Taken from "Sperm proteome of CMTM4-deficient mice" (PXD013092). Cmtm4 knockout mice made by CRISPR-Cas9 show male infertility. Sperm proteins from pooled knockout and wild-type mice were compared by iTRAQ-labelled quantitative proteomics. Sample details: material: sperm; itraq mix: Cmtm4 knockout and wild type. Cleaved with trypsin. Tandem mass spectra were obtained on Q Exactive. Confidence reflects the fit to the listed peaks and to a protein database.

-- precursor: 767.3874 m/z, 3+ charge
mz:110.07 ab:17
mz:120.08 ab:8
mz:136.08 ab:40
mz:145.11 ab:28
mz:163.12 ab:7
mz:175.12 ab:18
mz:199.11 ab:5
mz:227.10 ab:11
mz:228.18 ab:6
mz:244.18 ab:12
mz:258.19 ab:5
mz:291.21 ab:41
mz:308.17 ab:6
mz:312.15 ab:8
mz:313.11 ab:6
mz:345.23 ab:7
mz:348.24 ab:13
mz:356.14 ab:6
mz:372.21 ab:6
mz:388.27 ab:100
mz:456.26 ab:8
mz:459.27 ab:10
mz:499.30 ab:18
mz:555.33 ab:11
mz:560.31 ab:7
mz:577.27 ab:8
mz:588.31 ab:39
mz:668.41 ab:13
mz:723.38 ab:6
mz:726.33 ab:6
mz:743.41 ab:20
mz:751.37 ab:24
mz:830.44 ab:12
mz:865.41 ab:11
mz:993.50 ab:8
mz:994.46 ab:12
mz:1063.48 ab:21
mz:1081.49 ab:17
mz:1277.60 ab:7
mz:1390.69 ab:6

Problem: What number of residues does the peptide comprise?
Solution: A total of 17 residues.

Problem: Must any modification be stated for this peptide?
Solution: Modified: yes (an iTRAQ 4-plex tag on the N-terminus and an iTRAQ 4-plex tag on K17).

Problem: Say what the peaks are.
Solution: 291.21 [y1 +K(+144.10)], 388.27 [y2 +P], 743.41 [y5 +PEE], 372.21 [y5^2+], 830.44 [y6 +S], 993.50 [y7 +Y], 244.18 [b1 +(+144.10)-V], 345.23 [b2 +T], 459.27 [b3 +N], 588.31 [b4 +E], 751.37 [b5 +Y], 865.41 [b6 +N], 994.46 [b7 +E], 1081.49 [b8 +S], 499.30 [y3-H2O], 1063.48 [b8-H2O], 560.31 [a4], 723.38 [a5], 199.11 [int. PE-CO], 227.10 [int. PE], 356.14 [int. PEE], 136.08 [imm. Y], 145.11 [cleaved tag]

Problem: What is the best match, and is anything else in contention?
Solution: (+144.10)-VTNEYNESLLYSPEEPK(+144.10) (0.99)